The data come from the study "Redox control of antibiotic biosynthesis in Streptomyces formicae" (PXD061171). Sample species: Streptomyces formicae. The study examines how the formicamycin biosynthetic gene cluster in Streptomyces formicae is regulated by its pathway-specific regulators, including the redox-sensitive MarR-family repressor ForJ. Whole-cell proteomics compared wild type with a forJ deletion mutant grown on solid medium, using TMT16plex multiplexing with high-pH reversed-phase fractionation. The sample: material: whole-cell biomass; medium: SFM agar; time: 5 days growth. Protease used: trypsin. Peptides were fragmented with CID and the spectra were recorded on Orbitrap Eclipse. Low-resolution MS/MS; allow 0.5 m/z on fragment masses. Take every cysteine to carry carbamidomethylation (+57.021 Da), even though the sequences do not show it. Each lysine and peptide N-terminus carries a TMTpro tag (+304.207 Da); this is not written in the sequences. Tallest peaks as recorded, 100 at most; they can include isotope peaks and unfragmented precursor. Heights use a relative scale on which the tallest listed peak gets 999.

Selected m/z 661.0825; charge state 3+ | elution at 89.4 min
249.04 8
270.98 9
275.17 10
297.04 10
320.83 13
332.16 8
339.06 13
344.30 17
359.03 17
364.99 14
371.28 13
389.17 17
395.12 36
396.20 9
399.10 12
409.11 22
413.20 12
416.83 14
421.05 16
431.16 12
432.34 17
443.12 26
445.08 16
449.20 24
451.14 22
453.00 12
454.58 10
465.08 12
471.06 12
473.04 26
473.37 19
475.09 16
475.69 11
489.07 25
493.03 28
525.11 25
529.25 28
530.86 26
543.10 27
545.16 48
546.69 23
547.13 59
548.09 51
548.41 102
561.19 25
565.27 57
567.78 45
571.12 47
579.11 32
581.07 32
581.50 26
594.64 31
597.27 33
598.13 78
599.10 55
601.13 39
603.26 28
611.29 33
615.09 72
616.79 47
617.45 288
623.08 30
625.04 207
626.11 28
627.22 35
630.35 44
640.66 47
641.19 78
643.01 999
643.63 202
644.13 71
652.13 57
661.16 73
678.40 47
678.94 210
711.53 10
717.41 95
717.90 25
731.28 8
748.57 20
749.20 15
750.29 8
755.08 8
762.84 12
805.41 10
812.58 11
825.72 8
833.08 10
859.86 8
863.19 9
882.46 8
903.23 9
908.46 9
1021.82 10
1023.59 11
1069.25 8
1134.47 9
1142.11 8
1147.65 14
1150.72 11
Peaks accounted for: y1 (451.14) | y2 (548.41) | b4 (643.01) | b9^2+ (567.78) | b10^2+ (617.45) | b12^2+ (717.41)
Ranking:
- GLPAPAPLLVAEPK [90%]
Elemental formula: C81[13C]14H159N17[15N]4O23 | Theoretical neutral mass: 1980.2269 Da | Error: -0.6 ppm | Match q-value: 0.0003 | Neutral mass: 1980.226 Da